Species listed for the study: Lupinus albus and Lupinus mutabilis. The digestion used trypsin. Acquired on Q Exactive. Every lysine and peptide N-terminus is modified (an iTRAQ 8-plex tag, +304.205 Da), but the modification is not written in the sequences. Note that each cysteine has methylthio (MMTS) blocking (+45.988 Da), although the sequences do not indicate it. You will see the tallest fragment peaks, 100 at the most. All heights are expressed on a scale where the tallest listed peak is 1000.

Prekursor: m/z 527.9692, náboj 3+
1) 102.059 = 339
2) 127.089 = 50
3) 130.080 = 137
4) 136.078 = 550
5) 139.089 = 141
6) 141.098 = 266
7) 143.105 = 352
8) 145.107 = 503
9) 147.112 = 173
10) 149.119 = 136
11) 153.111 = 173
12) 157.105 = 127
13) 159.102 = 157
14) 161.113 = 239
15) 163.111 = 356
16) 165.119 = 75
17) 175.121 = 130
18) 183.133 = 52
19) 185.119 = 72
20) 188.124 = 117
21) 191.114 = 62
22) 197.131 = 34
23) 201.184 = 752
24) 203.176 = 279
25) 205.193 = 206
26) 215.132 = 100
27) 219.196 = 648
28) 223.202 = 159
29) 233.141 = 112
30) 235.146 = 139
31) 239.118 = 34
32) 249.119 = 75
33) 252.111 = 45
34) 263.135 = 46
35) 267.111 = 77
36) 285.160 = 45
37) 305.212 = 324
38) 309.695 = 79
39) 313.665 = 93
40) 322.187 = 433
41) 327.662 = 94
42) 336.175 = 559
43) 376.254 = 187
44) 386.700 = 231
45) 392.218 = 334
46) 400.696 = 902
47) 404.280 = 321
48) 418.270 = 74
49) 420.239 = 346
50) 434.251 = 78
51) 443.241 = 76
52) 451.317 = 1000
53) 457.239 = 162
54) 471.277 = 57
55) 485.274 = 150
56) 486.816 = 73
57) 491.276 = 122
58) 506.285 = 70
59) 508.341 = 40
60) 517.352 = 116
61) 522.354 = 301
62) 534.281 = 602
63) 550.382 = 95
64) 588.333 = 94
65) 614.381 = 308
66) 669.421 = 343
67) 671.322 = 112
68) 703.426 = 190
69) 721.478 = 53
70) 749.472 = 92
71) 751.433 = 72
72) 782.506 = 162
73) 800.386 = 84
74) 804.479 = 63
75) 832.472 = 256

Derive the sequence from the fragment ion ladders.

The precursor's neutral mass is 1580.886 Da, given m/z 527.9692 and charge 3+.

y series, C-terminal end first, starting from the mass of water plus a proton (19.018):
y1 451.317: +432.299 = K(+304.21)
y2 522.354: +71.037 = A
y3 669.421: +147.067 = F
y4 782.506: +113.085 = L/I
Mass difference, last y ion to MH+: 799.39 = an unassigned stretch

b fragments, read from the N-terminus, starting with one proton (1.007):
b1 420.239: +419.232 = D with the terminal +304.21
b2 534.281: +114.042 = N
b4 800.386: +266.105 = a gap consistent with E + H

Partial sequence: DN[266.105 Da]LFAK. L stands for leucine or isoleucine, which have the same mass.

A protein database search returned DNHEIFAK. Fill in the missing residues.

HE accounts for the 266.105 gap (calc. 266.102).
Its calculated mass is 1580.877 Da, and the precursor gives 1580.886.

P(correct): 0.99
Interpreted peaks: cleaved tag at 305.21; b3-NH3++ at 327.66; b3++ at 336.18; b4++ at 400.70; b1 at 420.24; y1 at 451.32; b5++ at 457.24; a2 at 506.29; y2 at 522.35; b2 at 534.28; y3 at 669.42; y4 at 782.51; b4 at 800.39